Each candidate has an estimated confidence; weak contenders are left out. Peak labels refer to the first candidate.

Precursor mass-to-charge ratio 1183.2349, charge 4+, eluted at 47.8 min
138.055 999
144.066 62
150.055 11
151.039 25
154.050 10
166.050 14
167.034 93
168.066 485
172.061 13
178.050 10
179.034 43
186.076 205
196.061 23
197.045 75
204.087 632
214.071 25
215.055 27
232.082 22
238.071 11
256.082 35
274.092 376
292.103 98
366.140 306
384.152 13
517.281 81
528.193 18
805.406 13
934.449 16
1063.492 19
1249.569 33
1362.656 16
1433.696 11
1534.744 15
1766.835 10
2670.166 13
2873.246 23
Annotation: HexNAc fragment oxonium (138.055), HexNAc oxonium (204.087), HexNAc-2H2O oxonium (168.066), NeuAc-H2O oxonium (274.092), HexHexNAc oxonium (366.140), HexNAc-H2O oxonium (186.076), NeuAc oxonium (292.103), y(4) (517.281), HexNAc fragment oxonium (144.066), y(9) (1249.569), Y1 (2873.246), y(8) (1063.492), Hex2HexNAc oxonium (528.193), y(7) (934.449), y(10) (1362.656), y(12) (1534.744), y(6) (805.406), b(4)-H2O (384.152), Y0 (2670.166), y(11) (1433.696), y(14) (1766.835)
Peptide: ESQGVC[Carbamidomethyl]NETMTALWEEC[Carbamidomethyl]KPC[Carbamidomethyl]LK, glycosylated (about 2060 Da of glycan, composition uncertain)
Match probability: 90%

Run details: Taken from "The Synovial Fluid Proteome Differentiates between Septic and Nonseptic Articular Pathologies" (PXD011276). The sample comes from Equus caballus. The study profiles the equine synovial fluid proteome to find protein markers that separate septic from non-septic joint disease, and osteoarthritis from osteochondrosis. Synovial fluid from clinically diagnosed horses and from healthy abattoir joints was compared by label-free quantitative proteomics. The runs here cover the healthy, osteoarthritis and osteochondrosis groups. Conditions of this sample: material: synovial fluid; health: healthy; collection: post mortem, abattoir; extract: ProteoMiner low-abundance protein enrichment, on-bead tryptic digest. Protease: trypsin. Which instrument? Q Exactive.